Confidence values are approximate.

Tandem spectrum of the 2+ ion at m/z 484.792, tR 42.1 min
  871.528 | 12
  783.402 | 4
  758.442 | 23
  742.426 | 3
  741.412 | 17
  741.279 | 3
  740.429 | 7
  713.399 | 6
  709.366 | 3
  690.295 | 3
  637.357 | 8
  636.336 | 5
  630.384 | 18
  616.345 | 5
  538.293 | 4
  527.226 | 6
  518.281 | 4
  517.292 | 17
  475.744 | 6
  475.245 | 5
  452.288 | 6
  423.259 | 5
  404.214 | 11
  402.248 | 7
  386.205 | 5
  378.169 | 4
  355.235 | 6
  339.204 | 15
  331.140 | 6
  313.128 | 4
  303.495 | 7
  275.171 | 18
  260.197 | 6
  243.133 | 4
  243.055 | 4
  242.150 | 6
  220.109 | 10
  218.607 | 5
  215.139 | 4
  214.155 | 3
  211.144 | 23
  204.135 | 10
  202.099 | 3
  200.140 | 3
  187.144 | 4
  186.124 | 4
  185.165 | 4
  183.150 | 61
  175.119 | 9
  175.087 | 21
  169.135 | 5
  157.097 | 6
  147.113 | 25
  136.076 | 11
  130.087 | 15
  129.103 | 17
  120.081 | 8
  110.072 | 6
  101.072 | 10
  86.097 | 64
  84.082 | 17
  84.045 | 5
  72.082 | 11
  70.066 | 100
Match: PLQLLEAGK
Est. probability: 80%
Also possible: PIQLLEQK [15%]
The fragments do not clearly separate these candidates.
Annotated peaks (best match):
- 70.07: immonium P
- 84.05: immonium E-H2O
- 84.08: immonium K-NH3
- 86.10: immonium L/I
- 101.07: immonium Q
- 129.10: y1-H2O+
- 130.09: y1-NH3+
- 147.11: y1+
- 183.15: a2+
- 186.12: y2-H2O+
- 204.14: y2+
- 211.14: b2+
- 214.16: int. LQ-CO
- 215.14: int. LE-CO
- 242.15: int. LQ
- 243.13: int. LE
- 275.17: y3+
- 339.20: b3+
- 355.24: int. LQL
- 386.21: y4-H2O+
- 404.21: y4+
- 452.29: b4+
- 630.38: y6+
- 740.43: y7-H2O+
- 741.41: y7-NH3+
- 758.44: y7+
- 871.53: y8+

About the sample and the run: Sample species: Drosophila melanogaster. Cells were separated with a subcellular protein fractionation kit with an adapted MNase step, then digested by iST with SP3. Peptides were run on nanoLC C18 with a 50-min gradient and DDA on a Q Exactive HF or Orbitrap Exploris 480. Conditions of this sample: material: cultured cells; medium: Schneider's Drosophila medium; time: 48 h. Digestion was done with trypsin. The spectra come from Q Exactive HF, and fragmentation was by HCD.